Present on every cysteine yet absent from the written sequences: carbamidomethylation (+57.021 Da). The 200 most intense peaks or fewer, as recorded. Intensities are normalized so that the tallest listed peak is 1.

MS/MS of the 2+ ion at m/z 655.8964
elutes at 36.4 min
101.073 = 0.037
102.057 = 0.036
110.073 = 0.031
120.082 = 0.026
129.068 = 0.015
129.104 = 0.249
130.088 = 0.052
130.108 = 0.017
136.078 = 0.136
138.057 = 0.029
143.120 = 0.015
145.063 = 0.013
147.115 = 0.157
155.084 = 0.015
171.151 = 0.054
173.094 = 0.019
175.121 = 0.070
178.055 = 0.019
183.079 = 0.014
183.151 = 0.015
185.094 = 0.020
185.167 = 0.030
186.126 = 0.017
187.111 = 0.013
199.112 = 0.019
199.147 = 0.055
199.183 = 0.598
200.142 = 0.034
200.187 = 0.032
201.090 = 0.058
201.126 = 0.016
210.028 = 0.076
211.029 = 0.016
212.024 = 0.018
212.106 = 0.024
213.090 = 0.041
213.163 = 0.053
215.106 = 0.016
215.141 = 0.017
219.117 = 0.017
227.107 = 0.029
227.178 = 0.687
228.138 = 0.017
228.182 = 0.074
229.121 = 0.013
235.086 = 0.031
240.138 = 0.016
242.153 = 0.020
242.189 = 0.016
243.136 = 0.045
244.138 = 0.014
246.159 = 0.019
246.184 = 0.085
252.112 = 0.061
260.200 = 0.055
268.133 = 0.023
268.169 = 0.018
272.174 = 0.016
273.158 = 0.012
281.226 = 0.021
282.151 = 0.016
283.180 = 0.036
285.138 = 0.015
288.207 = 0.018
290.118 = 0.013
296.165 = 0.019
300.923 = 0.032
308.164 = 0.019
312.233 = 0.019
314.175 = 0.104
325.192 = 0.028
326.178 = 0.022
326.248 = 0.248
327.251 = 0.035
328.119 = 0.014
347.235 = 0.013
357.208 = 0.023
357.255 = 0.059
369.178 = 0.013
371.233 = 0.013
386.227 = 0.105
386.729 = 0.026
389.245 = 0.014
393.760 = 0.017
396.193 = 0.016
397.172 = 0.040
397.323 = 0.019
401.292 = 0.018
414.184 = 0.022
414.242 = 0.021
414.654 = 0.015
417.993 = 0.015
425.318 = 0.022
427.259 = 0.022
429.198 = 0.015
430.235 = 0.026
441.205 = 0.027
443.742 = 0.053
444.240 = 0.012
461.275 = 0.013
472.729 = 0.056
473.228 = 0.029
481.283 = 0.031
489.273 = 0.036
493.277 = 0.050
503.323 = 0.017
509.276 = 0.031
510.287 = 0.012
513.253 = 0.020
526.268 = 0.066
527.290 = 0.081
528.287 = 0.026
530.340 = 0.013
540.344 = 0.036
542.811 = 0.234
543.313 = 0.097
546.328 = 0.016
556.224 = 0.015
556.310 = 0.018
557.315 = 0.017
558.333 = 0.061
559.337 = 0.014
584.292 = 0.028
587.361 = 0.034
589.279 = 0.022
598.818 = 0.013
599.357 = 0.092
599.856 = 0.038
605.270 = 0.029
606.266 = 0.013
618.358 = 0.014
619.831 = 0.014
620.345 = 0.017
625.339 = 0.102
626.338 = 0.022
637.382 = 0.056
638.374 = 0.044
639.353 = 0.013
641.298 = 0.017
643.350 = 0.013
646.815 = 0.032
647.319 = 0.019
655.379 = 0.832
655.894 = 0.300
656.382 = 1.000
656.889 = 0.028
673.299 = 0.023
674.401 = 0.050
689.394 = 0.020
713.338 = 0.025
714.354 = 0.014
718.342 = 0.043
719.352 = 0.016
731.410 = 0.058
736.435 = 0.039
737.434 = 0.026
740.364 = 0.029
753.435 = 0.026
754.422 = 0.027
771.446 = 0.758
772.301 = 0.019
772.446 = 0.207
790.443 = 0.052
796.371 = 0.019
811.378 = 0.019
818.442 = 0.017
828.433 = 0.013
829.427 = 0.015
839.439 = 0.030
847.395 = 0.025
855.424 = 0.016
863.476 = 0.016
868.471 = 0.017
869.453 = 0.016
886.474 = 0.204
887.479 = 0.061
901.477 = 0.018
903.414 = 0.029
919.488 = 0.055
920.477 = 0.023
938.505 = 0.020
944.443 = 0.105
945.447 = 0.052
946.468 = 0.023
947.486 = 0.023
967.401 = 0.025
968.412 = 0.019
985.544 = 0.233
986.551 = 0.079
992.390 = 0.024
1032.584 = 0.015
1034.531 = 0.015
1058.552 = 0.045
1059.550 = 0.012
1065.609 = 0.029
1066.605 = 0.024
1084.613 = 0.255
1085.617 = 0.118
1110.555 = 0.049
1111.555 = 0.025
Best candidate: IIVVDPGKNEVK, very strong
Modifications: none
Elemental formula: C59H103N15O18
Monoisotopic mass: 1309.7606 Da
Share of listed intensity explained: 53%
Bond coverage: 8 of 11
Stretches of unproven order: P6-K8, N9-E10
Peaks accounted for: 147.115 (y1), 246.184 (y2), 489.273 (y4), 771.446 (y7), 386.227 (y7++), 886.474 (y8), 443.742 (y8++), 985.544 (y9), 493.277 (y9++), 1084.613 (y10), 542.811 (y10++), 599.357 (y11++), 227.178 (b2), 326.248 (b3), 425.318 (b4), 540.344 (b5), 1065.609 (b10), 129.104 (y1-H2O), 130.088 (y1-NH3), 753.435 (y7-H2O), 754.422 (y7-NH3), 868.471 (y8-H2O), 869.453 (y8-NH3), 199.183 (a2), 397.323 (a4), 655.894 (prec++), 155.084 (int(PG)), 171.151 (int(VV-CO)), 185.094 (int(DP-CO)), 185.167 (int(IV-CO)), 186.126 (int(GK)), 187.111 (int(VD-CO)), 199.147 (int(VV)), 201.126 (int(EV-CO)), 213.090 (int(DP)), 213.163 (int(IV)), 215.106 (int(VD)), 229.121 (int(EV)), 283.180 (int(PGK)), 312.233 (int(IVV)), 314.175 (int(VVD)), 427.259 (int(IVVD)), 526.268 (int(PGKNE)), 625.339 (int(PGKNEV)), 102.057 (immonium E), 130.108 (y1-H2O isotope), 200.187 (a2 isotope), 228.182 (b2 isotope), 327.251 (b3 isotope), 386.729 (y7++ isotope), 444.240 (y8++ isotope), 543.313 (y10++ isotope), 599.856 (y11++ isotope), 626.338 (int(PGKNEV) isotope), 772.446 (y7 isotope), 887.479 (y8 isotope), 986.551 (y9 isotope), 1066.605 (b10 isotope), 1085.617 (y10 isotope)

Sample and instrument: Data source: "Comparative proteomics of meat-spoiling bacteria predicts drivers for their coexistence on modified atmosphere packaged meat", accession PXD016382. Recorded for this sample: material: bacterial cells; medium: meat simulation medium; time: exponential growth phase. Enzyme used for proteolysis: trypsin. Mass spectrometer: Q Exactive HF-X. Fragmentation method: HCD.